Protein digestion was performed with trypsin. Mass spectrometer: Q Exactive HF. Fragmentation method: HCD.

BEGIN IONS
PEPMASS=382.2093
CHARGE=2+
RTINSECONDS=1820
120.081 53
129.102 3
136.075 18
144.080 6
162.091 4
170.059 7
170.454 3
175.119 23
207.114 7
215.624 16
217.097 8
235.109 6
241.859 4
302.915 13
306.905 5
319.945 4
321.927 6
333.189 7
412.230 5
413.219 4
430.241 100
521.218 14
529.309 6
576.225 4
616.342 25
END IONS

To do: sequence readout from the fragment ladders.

The precursor has m/z 382.2093 and charge 2+, which gives a neutral mass of 762.404 Da.

From the C-terminus, the y series, with water plus one proton (19.018) as its origin:
y1 175.119: +156.101 = R
y3 333.189: +158.070 = possibly A + S, or G + T (order not shown)
y4 430.241: +97.052 = P
y5 529.309: +99.068 = V
y6 616.342: +87.033 = S
Spacing between the final y ion and MH+: 147.07 = F

What the steps support is FSVP<158.070>R; they leave the rest open.

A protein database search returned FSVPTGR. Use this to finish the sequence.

158.070 = TG (calculated 158.069)
Whole peptide: calculated 762.402 Da, measured 762.404.

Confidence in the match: 0.99
Peak assignments:
120.08  immonium F
175.12  y1
207.11  a2
215.62  y4^2
217.10  b2-H2O
235.11  b2
333.19  y3
412.23  y4-H2O
413.22  b4-H2O
430.24  y4
529.31  y5
616.34  y6